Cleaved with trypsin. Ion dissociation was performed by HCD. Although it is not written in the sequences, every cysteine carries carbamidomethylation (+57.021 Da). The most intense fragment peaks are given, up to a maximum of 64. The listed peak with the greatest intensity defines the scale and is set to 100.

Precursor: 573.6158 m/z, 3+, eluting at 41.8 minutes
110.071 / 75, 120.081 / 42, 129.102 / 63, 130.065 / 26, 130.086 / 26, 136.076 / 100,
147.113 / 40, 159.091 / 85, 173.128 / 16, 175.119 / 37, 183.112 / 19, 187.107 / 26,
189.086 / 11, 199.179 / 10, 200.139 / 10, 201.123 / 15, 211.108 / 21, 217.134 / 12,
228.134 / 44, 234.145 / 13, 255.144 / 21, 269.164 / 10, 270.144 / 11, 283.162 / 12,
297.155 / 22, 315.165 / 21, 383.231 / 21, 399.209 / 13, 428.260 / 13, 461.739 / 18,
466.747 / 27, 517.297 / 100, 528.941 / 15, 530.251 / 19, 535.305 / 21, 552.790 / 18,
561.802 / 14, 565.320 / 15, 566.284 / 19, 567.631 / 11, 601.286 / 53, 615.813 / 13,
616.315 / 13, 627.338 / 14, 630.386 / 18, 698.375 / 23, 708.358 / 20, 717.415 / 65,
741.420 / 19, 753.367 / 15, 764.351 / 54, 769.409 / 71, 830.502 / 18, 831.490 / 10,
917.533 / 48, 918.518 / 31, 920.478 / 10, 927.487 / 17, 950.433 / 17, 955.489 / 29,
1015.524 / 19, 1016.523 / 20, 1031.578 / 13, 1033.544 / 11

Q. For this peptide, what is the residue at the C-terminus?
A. Arginine, symbol R.

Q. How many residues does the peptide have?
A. Residues: 14.

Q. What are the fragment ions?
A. 175.119 y1, 399.209 y3, 530.251 y4, 601.286 y5, 764.351 y6, 950.433 y7, 627.338 b5, 698.375 b6, 769.409 b7, 955.489 b8, 120.081 b2-NH3^2, 741.420 a7, 110.071 immonium H, 136.076 immonium Y, 159.091 immonium W

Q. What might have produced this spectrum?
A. RVQWGAAWYAMHSR (99%)

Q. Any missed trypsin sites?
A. Yes, 1: after R1.

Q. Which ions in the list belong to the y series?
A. y1, y3, y4, y5, y6 and y7.